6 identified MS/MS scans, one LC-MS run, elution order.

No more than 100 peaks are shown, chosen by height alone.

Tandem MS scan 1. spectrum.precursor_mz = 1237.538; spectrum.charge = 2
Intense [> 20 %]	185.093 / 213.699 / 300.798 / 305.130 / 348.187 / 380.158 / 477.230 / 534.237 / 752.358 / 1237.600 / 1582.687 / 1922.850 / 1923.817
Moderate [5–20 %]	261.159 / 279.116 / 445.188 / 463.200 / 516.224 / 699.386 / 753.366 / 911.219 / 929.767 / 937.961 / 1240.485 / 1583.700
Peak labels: 261.16 y2 +NK | 348.19 y3 +S | 477.23 y4 +E | 752.36 y6 +FQ | 1240.49 y10 | 1582.69 y13 +VDK | 279.12 b2 +MF | 463.20 b4-H2O | 534.24 b5-H2O | 753.37 y6 iso1 | 1583.70 y13 iso1
What it could be:
- MFTTAPENVDKEDEDFQESNK - 90%
Explained intensity: 35% | Backbone bonds with an ion: 7 of 20 | Source protein: Ceruloplasmin (Cp, P13635) | Residues: 593-613 | Order not shown by the fragments: M1-F2, T3-N8, V9-K11, E12-D15, F16-Q17, N20-K21

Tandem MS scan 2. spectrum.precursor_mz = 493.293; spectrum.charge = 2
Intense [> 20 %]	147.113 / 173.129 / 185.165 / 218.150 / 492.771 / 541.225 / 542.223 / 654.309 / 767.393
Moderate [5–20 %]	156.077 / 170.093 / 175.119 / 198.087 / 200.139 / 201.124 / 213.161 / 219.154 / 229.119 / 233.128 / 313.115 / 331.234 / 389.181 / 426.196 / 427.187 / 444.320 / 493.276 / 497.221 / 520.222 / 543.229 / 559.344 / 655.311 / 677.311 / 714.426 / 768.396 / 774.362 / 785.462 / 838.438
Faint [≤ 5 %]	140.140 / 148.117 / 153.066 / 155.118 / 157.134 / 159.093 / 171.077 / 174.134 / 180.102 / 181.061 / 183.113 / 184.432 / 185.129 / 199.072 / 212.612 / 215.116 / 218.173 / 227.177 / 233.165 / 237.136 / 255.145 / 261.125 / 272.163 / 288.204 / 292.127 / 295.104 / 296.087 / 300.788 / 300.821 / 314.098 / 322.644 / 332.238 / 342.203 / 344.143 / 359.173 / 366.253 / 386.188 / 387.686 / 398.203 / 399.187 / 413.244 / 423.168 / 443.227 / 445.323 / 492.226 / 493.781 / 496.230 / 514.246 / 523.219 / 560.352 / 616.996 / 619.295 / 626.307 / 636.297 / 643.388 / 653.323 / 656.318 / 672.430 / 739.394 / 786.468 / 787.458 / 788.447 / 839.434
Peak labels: 175.12 y1 +R | 288.20 y2 +L | 643.39 y5 +NLQ | 714.43 y6 +A | 785.46 y7 +A | 201.12 b2 +SL | 272.16 b3 +A | 183.11 b2-H2O | 173.13 a2 | 174.13 a2 iso1 | 786.47 y7 iso1
What it could be:
- SLAANLQLR - 90%
Explained intensity: 10% | Backbone bonds with an ion: 5 of 8 | Order not shown by the fragments: S1-L2, N5-Q7
Another precursor seems to contribute: LVPYQMVH [z=2] - 156.08 y1 | 213.16 b2 | 255.15 y2 | 386.19 y3 | 514.25 y4 | 677.31 y5 | 774.36 y6

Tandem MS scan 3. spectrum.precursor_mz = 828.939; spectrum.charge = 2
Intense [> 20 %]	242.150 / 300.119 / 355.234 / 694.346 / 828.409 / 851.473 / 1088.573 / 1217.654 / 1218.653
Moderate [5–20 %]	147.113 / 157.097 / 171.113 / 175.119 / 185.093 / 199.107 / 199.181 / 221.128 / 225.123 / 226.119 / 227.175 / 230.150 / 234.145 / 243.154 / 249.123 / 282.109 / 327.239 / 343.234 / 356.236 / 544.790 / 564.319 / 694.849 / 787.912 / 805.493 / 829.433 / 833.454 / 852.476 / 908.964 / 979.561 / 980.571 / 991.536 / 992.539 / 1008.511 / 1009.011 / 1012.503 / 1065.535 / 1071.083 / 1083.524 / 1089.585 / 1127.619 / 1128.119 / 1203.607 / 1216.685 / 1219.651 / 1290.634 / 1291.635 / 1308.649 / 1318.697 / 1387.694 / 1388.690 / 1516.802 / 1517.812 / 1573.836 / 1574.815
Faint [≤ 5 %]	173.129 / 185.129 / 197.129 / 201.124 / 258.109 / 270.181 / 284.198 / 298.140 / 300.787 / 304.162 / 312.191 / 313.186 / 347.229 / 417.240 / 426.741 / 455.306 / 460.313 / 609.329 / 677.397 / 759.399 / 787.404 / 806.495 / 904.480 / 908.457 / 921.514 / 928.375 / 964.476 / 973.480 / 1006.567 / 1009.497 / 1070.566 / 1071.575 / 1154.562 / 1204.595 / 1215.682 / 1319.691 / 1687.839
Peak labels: 147.11 y1 +K | 234.15 y2 +S | 347.23 y3 +I | 460.31 y4 +L | 833.45 y8 | 904.48 y9 +A | 991.54 y10 +S | 1088.57 y11 +P | 544.79 y11^2+ | 1203.61 y12 +D | 1290.63 y13 +S | 1387.69 y14 +P | 694.35 y14^2+ | 157.10 b2 +VG | 270.18 b3 +I | 1070.57 y11-H2O | 242.15 int(GAL) | 282.11 int(PSD-H2O) | 300.12 int(PSD) | 355.23 int(GALI) | 243.15 int(GAL) iso1 | 356.24 int(GALI) iso1 | 694.85 y14^2+ iso1 | 992.54 y10 iso1 | 1071.58 y11-H2O iso1 | 1089.59 y11 iso1 | 1291.64 y13 iso1 | 1388.69 y14 iso1
What it could be:
- VGIPSDPSANMGALISK - 99%
Explained intensity: 41% | Backbone bonds with an ion: 12 of 16 | Order not shown by the fragments: V1-G2, N10-A13

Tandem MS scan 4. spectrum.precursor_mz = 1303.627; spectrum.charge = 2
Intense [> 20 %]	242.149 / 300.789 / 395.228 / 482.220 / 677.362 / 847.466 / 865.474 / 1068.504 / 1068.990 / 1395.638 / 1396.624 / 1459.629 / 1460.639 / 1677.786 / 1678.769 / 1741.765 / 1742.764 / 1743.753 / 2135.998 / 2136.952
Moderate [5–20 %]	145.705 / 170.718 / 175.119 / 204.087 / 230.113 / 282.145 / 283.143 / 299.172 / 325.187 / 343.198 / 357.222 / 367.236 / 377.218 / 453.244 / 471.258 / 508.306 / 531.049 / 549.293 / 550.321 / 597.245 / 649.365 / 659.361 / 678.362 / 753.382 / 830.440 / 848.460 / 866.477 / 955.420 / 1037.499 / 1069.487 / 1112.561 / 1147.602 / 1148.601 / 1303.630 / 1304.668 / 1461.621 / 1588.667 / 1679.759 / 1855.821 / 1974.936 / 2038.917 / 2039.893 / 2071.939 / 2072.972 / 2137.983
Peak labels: 175.12 y1 +R | 482.22 y3 +C(+57.02)F | 597.25 y4 +D | 955.42 y8 | 1459.63 y12 | 1741.77 y15 +PGQ | 2038.92 y18 +PSL | 2136.00 y19 +P | 1068.50 y19^2+ | 242.15 b2 +LQ | 343.20 b3 +T | 471.26 b4 +Q | 865.47 b8 | 1147.60 b11 +PGQ | 1395.64 y12-CH4SO | 1974.94 y18-CH4SO | 325.19 b3-H2O | 453.24 b4-H2O | 847.47 b8-H2O | 230.11 int(QT) | 282.15 int(PPS) | 395.23 int(PPSL) | 866.48 b8 iso1 | 1148.60 b11 iso1 | 1460.64 y12 iso1 | 1742.76 y15 iso1 | 1743.75 y15 iso2
What it could be:
- LQTQPPSLPGQPPM(+15.99)YSGTIDC(+57.02)FR - 90%
Explained intensity: 58% | Backbone bonds with an ion: 10 of 22 | Source protein: Mitochondrial carnitine/acylcarnitine carrier protein (Slc25a20, P97521) | Residues: 38-60 | Order not shown by the fragments: L1-Q2, P6-L8, P9-Q11, P12-Y15, S16-I19, C21-F22

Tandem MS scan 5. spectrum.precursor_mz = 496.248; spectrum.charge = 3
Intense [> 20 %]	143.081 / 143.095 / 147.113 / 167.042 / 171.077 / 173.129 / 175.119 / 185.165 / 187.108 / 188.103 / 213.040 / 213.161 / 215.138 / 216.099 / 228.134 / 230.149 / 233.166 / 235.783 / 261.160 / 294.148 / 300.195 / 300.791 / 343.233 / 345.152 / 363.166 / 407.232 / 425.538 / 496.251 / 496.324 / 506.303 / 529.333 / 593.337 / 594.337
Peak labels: 147.11 y1 +K | 294.15 y2 +M(+15.99) | 407.23 y3 +I | 506.30 y4 +V | 593.34 y5 +S | 216.10 b2 +NT | 363.17 b3 +F | 230.15 y2-CH4SO | 343.23 y3-CH4SO | 529.33 y5-CH4SO | 345.15 b3-H2O | 188.10 a2 | 496.25 prec^3+ | 594.34 y5 iso1
What it could be:
- NTFLEASMSVIM(+15.99)K - 99%
Explained intensity: 51% | Backbone bonds with an ion: 7 of 12 | Source protein: All-trans-retinol 13,14-reductase (Retsat, A0ABK0LTG2) | Residues: 490-502 | Order not shown by the fragments: N1-T2, L4-M8

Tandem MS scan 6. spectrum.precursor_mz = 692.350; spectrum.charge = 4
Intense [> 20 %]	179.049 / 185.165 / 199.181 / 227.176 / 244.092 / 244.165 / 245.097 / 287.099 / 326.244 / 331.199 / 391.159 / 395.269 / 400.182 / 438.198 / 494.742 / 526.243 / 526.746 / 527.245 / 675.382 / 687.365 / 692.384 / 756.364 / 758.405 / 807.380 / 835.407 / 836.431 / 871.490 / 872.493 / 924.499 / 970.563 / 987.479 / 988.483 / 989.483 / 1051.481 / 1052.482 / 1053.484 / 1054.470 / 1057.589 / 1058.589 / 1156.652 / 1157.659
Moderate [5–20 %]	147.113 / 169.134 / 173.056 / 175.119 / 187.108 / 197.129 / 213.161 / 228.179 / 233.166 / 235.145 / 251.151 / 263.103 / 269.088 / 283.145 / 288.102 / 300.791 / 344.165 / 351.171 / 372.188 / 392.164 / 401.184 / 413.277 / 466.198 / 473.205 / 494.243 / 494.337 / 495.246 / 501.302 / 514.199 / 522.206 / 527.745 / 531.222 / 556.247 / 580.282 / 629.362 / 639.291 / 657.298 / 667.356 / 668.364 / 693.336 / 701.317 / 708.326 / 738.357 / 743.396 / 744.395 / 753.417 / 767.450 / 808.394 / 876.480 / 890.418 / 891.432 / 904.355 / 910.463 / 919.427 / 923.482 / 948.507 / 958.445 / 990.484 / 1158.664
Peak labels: 175.12 y1 +R | 675.38 y6 | 835.41 y7 +C(+57.02) | 948.51 y8 +L | 924.50 y16^2+ | 556.25 b5 | 657.30 b6 +T | 756.36 b7 +V | 919.43 b8 +Y | 836.43 b15^2+ | 639.29 b6-H2O | 738.36 b7-H2O | 891.43 a8
What it could be:
- HGDVFTVYFGPRPVVM(+15.99)LC(+57.02)GTQTIR - 90%
Explained intensity: 11% | Backbone bonds with an ion: 9 of 23 | Source protein: Cytochrome P450 2B3 (Cyp2b3, P13107) | Residues: 62-85 | Order not shown by the fragments: H1-F5, F9-V15, G19-I23
Another precursor seems to contribute: LLVSVLEQGLSPK [z=2] - 147.11 y1 | 227.18 b2 | 244.17 y2 | 326.24 b3 | 331.20 y3 | 413.28 b4 | 501.30 y5 | 629.36 y6 | 758.41 y7 | 871.49 y8 | 1057.59 y10 | 1156.65 y11

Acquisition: The sample is from Rattus norvegicus. Proteins were cut into peptides with trypsin. Instrument = Q Exactive; fragmentation = HCD.